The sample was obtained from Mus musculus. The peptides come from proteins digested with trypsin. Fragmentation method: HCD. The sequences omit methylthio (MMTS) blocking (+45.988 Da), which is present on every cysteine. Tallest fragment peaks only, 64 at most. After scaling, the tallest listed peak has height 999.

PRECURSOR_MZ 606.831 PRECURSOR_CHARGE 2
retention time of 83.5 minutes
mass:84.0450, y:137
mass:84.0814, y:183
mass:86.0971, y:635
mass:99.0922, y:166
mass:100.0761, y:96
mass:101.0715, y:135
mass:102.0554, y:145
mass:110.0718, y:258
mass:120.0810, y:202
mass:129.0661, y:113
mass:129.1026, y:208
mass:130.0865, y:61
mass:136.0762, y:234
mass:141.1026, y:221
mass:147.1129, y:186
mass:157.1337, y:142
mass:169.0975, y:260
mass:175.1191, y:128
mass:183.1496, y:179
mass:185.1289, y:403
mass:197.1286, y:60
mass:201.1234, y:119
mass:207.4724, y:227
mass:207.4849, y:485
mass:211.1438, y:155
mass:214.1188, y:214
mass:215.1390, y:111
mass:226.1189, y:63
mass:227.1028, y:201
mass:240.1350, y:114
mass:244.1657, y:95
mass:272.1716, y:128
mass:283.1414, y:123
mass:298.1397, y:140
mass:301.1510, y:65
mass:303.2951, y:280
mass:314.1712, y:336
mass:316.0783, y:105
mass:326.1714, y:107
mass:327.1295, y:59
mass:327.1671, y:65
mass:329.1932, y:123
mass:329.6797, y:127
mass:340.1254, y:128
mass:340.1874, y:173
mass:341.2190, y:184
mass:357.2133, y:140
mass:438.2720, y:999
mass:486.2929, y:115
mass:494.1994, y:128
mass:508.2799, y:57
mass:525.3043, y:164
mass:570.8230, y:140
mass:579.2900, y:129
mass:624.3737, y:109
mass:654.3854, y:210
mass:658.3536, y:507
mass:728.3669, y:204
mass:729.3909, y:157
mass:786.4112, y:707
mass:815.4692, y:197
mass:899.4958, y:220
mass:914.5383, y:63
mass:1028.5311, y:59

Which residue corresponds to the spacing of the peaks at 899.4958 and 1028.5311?
The spacing comes out at 129.0353. That corresponds to glutamate (E), residue mass 129.0426.

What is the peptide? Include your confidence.
LAEIGAPIQ[Deamidated]GSR
Confidence in the match: fairly confident, 90%
Could also be: none found

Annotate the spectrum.
175.12 -> y1; 658.35 -> y6; 329.68 -> y6^2; 729.39 -> y7; 786.41 -> y8; 899.50 -> y9; 1028.53 -> y10; 185.13 -> b2; 314.17 -> b3; 157.13 -> a2; 226.12 -> int GAP; 340.19 -> int PIQ[Deamidated]; 84.05 -> Imm-E-18; 86.10 -> Imm-L/I; 102.06 -> Imm-E

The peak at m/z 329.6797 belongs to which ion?
m/z 329.6797 represents y6^2, namely the last 6 residues (PIQGSR), charge 2+.

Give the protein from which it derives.
Splicing factor 3B subunit 2 (Sf3b2, Q3UJB0), residues 36 to 47.